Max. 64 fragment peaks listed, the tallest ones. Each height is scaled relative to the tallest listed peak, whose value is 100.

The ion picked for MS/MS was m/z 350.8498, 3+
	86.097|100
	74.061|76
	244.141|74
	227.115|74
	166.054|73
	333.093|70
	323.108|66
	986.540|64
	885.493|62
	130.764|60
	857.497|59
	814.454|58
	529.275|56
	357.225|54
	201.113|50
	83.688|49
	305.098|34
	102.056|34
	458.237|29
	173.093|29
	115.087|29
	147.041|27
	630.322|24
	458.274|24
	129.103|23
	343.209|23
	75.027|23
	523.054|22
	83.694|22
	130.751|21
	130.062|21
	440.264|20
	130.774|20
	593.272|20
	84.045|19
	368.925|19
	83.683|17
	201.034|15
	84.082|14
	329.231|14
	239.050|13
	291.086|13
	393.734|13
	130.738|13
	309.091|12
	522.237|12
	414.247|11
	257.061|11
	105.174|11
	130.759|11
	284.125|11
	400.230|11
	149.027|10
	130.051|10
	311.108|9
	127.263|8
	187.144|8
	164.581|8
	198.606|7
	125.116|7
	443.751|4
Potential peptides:
1. SRLTAREAM[+15.9949] (near certain, 99%)
PTMs: oxidation on M9 | Elemental formula: C41H75N15O15S | Precursor error: -1.1 ppm | Observed mass: 1049.528 Da | Order not shown by the fragments: S1-R2
Identified fragments:
- T immonium, 74.061
- E-H2O immonium, 84.045
- L/I immonium, 86.097
- E immonium, 102.056
- y1, 166.054
- y2-CH4SO, 173.093
- b2-NH3, 227.115
- b2, 244.141
- a3, 329.231
- b6++, 343.209
- b3, 357.225
- b4-H2O, 440.264
- y4-CH4SO, 458.237
- b4, 458.274
- y4, 522.237
- y5-CH4SO, 529.275
- y5, 593.272
- y6-CH4SO, 630.322
- b7, 814.454
- a8, 857.497
- b8, 885.493

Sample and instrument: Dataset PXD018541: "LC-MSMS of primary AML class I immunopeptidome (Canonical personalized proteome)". Species: Homo sapiens. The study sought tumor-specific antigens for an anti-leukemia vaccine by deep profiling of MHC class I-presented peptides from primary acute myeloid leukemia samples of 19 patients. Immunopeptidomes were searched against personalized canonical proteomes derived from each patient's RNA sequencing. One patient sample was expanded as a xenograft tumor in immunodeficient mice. Sample details: material: leukemic blasts; clinical group: acute myeloid leukemia; extract: MHC class I peptides. The peptides were measured without protease digestion. The instrument in this experiment was Q Exactive HF.